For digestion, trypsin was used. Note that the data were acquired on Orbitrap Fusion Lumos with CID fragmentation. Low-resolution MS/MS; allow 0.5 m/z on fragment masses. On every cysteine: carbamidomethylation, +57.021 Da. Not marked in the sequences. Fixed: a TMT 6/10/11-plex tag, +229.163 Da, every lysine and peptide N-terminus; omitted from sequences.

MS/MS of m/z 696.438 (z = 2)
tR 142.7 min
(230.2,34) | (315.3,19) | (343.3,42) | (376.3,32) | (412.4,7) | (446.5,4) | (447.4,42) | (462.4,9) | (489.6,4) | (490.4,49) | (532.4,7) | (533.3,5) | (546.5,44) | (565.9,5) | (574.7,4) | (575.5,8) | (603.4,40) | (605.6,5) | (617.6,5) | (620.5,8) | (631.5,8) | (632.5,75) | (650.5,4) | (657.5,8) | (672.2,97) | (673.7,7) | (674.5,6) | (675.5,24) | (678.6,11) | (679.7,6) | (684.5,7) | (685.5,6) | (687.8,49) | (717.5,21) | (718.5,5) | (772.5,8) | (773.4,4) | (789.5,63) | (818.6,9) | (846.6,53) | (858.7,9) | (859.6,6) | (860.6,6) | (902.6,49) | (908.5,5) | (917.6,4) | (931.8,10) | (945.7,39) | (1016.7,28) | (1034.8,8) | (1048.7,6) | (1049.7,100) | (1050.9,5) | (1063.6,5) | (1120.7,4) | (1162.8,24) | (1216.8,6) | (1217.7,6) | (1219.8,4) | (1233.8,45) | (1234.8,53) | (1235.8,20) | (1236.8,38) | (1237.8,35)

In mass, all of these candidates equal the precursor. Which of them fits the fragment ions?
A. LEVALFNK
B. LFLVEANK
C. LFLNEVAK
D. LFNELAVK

(C)

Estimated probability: 0.99
Peak labels: 315.3 -> a1, 343.3 -> b1, 376.3 -> y1, 447.4 -> y2, 462.4 -> a2, 490.4 -> b2, 546.5 -> y3, 575.5 -> a3, 603.4 -> b3, 657.5 -> y4-H2O, 675.5 -> y4, 687.8 -> prec-H2O^2+, 717.5 -> b4, 718.5 -> b4 isotope, 772.5 -> y5-NH3, 773.4 -> y5-NH3 isotope, 789.5 -> y5, 818.6 -> a5, 846.6 -> b5, 902.6 -> y6, 917.6 -> a6, 945.7 -> b6, 1016.7 -> b7, 1049.7 -> y7, 1050.9 -> y7 isotope